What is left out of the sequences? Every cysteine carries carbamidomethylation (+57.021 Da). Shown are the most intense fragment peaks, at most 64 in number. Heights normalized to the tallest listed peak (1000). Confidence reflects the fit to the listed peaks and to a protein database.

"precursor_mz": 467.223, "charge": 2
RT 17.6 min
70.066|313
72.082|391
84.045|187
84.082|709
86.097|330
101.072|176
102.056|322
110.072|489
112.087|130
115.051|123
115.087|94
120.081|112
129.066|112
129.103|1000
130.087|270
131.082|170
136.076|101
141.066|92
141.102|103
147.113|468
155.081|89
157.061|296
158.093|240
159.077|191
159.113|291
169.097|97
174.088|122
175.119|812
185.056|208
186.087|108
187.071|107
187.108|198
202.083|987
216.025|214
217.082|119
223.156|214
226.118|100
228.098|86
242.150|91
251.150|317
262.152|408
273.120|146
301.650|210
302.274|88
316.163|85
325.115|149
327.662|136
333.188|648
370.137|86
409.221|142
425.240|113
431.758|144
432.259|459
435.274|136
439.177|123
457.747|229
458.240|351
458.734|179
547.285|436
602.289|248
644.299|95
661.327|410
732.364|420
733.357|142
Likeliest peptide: SNANDVASR (confidence 99%)
Modified residues: none
Calculated mass: 932.4312 Da
Explained intensity: 38%
Bonds covered: 7 of 8
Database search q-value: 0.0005
Residues whose order the peaks leave open: S1-N2
Matched peaks: 175.12 (y1) | 262.15 (y2) | 333.19 (y3) | 432.26 (y4) | 547.29 (y5) | 661.33 (y6) | 732.36 (y7) | 202.08 (b2) | 273.12 (b3) | 158.09 (y1-17) | 316.16 (y3-17) | 644.30 (y6-17) | 185.06 (b2-17) | 370.14 (b4-17) | 174.09 (a2) | 72.08 (immonium V) | 112.09 (immonium R-17)

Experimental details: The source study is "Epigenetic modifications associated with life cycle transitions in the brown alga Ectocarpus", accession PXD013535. The sample was taken from Ectocarpus siliculosus. The sample: strain: Ec32; material: histones from isolated nuclei; extract: acid-extracted histones, SDS-PAGE gel band, protease digest. The enzyme used for digestion was trypsin. Note that the data were acquired on Q Exactive HF-X with HCD fragmentation.